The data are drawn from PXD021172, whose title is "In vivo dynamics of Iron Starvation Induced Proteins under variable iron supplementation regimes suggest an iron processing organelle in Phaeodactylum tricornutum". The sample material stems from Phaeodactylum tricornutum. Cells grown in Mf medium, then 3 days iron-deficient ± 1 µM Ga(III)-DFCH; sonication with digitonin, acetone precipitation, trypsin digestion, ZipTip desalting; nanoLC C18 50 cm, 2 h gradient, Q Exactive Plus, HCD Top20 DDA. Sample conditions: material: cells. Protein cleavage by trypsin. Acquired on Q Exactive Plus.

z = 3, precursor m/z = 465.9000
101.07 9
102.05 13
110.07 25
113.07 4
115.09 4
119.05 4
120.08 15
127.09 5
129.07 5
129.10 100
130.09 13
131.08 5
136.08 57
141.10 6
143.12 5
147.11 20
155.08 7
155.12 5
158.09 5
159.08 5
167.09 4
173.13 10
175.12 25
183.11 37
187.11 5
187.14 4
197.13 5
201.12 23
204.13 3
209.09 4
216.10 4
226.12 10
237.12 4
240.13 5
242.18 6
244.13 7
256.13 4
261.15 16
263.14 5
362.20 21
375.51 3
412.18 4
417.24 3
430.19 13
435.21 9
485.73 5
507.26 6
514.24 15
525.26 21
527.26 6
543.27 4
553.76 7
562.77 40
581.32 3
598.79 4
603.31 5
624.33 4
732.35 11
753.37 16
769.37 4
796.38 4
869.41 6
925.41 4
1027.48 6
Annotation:
102.05 imm. E
110.07 imm. H
158.09 y1-NH3
173.13 a2
175.12 y1
183.11 b2-H2O
201.12 b2
226.12 internal APG
256.13 internal SAP
375.51 y9+++
417.24 y3
435.21 y6++
485.73 y7++
514.24 y8++
553.76 y9-H2O++
562.77 y9++
603.31 y4
732.35 y5
869.41 y6
1027.48 y8
Sequence: LSAPGTHEE[+57.0215]LER
ID confidence: likely
Not ruled out: LSAPGTHEELE[+57.0215]R [long shot]
Protein: glutamate-1-semialdehyde 2,1-aminomutase (PTTT1_LOCUS9835, A0A8J9S1V9); Protein positions: 302-313; Taxon: Phaeodactylum tricornutum